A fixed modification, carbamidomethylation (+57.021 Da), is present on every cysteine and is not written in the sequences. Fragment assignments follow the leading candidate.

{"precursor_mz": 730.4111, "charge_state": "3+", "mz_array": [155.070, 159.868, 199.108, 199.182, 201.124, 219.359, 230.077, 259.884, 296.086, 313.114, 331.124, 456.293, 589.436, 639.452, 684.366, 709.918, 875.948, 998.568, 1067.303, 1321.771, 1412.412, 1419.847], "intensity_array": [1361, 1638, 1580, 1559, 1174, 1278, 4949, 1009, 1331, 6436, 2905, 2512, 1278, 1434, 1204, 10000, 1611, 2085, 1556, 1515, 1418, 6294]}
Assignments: 456.293 -> y4, 998.568 -> y9, 1321.771 -> y12 +PLI, 709.918 -> y13²⁺ +P, 230.077 -> b2 +DN, 331.124 -> b3 +T, 313.114 -> b3-H2O, 201.124 -> int(TV)
Plausible peptides: {"DNTVLLDPPLIALDKDAPLR": "90%"}
Mods: none | Monoisotopic mass: 2188.2103 Da | Precursor error: +0.5 ppm | Cleavages seen: 6 of 19 | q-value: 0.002 | Organism: Homo sapiens | Cleavage: one end was not made by the enzyme | Order taken from the database: D1-N2, V4-D7, P9-I11, A12-D16, A17-R20

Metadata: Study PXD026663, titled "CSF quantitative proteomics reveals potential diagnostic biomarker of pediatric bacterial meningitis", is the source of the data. Material from Homo sapiens was analysed. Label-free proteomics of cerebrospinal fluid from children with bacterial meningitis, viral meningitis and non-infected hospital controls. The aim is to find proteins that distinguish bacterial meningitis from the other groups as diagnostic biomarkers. CSF 50 ul, RapigestSF denaturation, DTT reduction, IAM alkylation, overnight trypsin digestion, desalting; nanoLC (EASY-nLC 1000) Q Exactive Plus, 120 min gradient, DDA HCD. Sample conditions: material: cerebrospinal fluid. Digest: trypsin. The software merged each recognised isotope cluster into one peak at charge 1.